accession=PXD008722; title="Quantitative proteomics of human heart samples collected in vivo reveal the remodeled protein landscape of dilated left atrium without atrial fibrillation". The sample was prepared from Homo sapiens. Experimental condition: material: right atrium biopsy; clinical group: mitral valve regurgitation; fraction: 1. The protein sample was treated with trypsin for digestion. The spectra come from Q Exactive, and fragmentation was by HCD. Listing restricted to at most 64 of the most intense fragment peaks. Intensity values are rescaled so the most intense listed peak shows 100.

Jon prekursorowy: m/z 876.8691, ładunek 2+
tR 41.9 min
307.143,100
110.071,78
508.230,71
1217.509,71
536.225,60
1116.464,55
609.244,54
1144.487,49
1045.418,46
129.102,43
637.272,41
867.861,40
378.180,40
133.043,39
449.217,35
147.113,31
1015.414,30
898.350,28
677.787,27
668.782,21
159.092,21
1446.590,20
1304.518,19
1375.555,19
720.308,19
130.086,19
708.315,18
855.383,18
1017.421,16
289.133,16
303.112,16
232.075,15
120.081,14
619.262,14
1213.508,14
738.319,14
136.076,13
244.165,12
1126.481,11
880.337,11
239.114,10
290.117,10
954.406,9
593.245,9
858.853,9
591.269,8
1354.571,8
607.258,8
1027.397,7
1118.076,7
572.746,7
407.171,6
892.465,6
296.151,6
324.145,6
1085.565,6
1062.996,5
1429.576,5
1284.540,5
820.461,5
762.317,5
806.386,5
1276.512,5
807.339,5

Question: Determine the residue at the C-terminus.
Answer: Lysine, K.

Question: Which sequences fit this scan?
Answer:
#1 [-17.0265]-QTWHTTC[+57.0215]FVC[+57.0215]AAC[+57.0215]K (high)

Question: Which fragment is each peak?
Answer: 110.071 = Imm-H, 120.081 = Imm-F, 129.102 = y_1-H2O, 130.086 = y_1-NH3, 133.043 = Imm-C(cam), 147.113 = y_1, 159.092 = Imm-W, 232.075 = int C[+57.0215]A, 239.114 = int HT, 289.133 = y_2-H2O, 290.117 = y_2-NH3, 296.151 = int WH-CO, 303.112 = int C[+57.0215]AA, 307.143 = y_2, 324.145 = int WH, 378.180 = y_3, 407.171 = int C[+57.0215]FV, 449.217 = y_4, 508.230 = a_4, 536.225 = b_4, 572.746 = b_9^2, 609.244 = y_5, 619.262 = b_5-H2O, 637.272 = b_5, 668.782 = y_11-H2O^2, 677.787 = y_11^2, 708.315 = y_6, 720.308 = b_6-H2O, 738.319 = b_6, 762.317 = y_12-NH3^2, 855.383 = y_7, 867.861 = p-H2O^2, 880.337 = b_7-H2O, 898.350 = b_7, 1015.414 = y_8, 1017.421 = a_8, 1045.418 = b_8, 1116.464 = y_9, 1126.481 = b_9-H2O, 1144.487 = b_9, 1217.509 = y_10, 1304.518 = b_10, 1354.571 = y_11, 1375.555 = b_11, 1429.576 = b_12-NH3, 1446.590 = b_12

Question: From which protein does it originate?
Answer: LIM domain-binding protein 3 (LDB3, O75112), residues 627 to 640.

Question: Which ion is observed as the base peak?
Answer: Assignment for m/z 307.143: y_2, i.e. the last 2 residues (CK), charge 1+.